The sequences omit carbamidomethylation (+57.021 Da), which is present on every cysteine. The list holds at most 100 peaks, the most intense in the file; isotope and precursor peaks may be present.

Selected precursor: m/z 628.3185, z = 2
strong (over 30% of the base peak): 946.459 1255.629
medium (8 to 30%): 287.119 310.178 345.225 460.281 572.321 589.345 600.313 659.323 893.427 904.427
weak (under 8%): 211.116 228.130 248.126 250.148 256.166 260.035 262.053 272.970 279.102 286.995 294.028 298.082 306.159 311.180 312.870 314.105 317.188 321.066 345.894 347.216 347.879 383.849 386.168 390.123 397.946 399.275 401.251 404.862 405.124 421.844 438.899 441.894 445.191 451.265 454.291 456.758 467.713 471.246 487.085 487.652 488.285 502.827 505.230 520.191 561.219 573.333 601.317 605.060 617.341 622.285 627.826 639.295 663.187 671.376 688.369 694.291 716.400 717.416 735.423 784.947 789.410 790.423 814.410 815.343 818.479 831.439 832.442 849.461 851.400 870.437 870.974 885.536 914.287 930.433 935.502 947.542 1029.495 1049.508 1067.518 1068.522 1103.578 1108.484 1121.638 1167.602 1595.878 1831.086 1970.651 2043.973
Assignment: RAFLEVDDYK (prob. 90%)
Mods: none | Error: -1.6 ppm | Explained intensity: 37% | Bond coverage: 4 of 9 | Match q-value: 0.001 | Protein match: Bifunctional short chain isoprenyl diphosphate synthase (ids, Q9HSA8) | Location: 122-131 | Measured neutral mass: 1254.622 Da | Stretches of unproven order: R1-E5, Y9-K10
What each peak is: 211.116 = b2-NH3+, 310.178 = y2+, 311.180 = y2+ M+1, 347.216 = a3+, 589.345 = a5+, 600.313 = b5-NH3+, 601.317 = b5-NH3+ M+1, 617.341 = b5+, 639.295 = y5+, 716.400 = b6+, 814.410 = b7-NH3+, 831.439 = b7+, 832.442 = b7+ M+1, 946.459 = b8+, 1255.629 = precursor+

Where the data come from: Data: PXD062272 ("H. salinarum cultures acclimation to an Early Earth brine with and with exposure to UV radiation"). Derived from Halobacterium salinarum NRC-1. The sample: strain: NRC-1; material: cell envelope extract; extract: cell envelope proteins, tryptic digest. Digested with trypsin. Instrument used: maXis.